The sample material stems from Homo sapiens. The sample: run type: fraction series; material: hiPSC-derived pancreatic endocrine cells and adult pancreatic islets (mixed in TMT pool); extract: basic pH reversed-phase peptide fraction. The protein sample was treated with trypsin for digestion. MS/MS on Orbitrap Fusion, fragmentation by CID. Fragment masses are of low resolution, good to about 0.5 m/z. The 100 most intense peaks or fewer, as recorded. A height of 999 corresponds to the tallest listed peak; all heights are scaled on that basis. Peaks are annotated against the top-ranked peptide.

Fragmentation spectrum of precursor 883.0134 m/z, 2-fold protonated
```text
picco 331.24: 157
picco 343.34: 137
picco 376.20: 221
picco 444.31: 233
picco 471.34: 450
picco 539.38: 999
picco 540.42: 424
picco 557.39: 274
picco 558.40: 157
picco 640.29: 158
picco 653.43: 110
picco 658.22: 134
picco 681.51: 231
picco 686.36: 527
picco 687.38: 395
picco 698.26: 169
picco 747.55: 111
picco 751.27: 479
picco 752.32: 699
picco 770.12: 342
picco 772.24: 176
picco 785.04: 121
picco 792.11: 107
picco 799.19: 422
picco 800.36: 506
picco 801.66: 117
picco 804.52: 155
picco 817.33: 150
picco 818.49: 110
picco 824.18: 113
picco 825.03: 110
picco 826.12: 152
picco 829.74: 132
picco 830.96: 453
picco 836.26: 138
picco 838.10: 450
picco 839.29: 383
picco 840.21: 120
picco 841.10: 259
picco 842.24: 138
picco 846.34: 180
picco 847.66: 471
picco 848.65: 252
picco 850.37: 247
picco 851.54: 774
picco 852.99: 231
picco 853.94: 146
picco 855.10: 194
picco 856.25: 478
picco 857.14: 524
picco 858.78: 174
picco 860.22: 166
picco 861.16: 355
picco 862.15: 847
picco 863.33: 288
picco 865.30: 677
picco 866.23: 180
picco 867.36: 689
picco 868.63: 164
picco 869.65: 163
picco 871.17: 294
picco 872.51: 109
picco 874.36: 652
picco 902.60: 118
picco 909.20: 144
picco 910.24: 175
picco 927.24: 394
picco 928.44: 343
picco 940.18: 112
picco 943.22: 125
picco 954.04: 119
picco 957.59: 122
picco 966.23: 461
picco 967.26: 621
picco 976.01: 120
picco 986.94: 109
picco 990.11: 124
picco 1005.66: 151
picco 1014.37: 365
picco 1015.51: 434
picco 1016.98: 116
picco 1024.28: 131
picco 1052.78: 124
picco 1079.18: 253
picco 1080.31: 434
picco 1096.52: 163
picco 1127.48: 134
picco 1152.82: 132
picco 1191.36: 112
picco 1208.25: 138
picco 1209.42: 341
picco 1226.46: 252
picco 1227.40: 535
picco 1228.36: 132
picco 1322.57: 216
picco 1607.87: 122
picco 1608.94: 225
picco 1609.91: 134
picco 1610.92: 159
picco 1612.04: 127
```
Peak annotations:
376.20  y1+
658.22  a4+
686.36  b4+
751.27  y4+
799.19  b5+
838.10  y5+
856.25  b6+
909.20  y6+
927.24  b7+
966.23  y7+
1014.37  b8+
1079.18  y8+
1191.36  y9-NH3+
1208.25  y9+
1226.46  b10+
Possible identities: {"[TMT6plex]-TLLELGASPDYK[TMT6plex]": "99%"}
Precursor error: +2.7 ppm
Precursor neutral mass: 1764.012 Da
Order taken from the database: T1-L3, P9-D10